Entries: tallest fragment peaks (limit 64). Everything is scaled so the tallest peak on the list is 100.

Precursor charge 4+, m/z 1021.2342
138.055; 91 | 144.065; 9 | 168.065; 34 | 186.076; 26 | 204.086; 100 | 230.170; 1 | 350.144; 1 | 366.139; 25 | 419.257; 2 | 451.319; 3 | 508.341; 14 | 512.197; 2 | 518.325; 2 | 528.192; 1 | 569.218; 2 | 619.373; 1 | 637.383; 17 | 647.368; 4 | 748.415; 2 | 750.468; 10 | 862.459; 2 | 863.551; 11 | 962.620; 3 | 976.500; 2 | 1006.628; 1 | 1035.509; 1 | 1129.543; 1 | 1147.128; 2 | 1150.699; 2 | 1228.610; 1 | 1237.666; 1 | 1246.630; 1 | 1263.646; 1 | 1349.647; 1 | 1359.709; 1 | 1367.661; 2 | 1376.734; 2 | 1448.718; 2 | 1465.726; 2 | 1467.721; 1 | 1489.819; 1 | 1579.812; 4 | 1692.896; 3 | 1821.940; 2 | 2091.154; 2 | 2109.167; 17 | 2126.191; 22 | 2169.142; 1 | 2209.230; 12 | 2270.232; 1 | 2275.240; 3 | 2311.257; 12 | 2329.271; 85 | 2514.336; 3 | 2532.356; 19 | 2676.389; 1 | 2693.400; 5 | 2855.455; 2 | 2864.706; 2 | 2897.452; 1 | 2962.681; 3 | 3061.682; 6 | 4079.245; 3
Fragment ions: 451.319 (y1), 508.341 (y2), 637.383 (y3), 750.468 (y4), 863.551 (y5), 962.620 (y6), 1150.699 (y8), 419.257 (b1), 518.325 (b2), 647.368 (b3), 748.415 (b4), 862.459 (b5), 976.500 (b6), 1263.646 (b9), 1376.734 (b10), 1489.819 (b11), 1246.630 (b9-NH3), 1359.709 (b10-NH3), 619.373 (a3), 138.055 (ox HexNAc fragment), 144.065 (ox HexNAc fragment), 168.065 (ox HexNAc-2H2O), 186.076 (ox HexNAc-H2O), 204.086 (ox HexNAc), 366.139 (ox HexHexNAc), 512.197 (ox HexHexNAcFuc), 528.192 (ox Hex2HexNAc), 2126.191 (Y0), 2329.271 (Y1), 2532.356 (Y2)
Ranked matches:
* (+304.21)-NVETNNSTVLIEGK(+304.21) plus an N-glycan near 1956 Da; its composition is open, 90%
Neutral mass: 4080.908 Da

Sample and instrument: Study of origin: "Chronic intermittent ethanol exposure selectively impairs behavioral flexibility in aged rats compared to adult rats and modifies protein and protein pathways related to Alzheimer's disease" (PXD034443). Biological source: Rattus norvegicus. Sample details: material: hippocampus; time: aged (70 weeks old at start); tmt mix: ethanol gavage and water gavage rats; fraction: 20. The peptides come from proteins digested with trypsin. MS used: Q Exactive HF.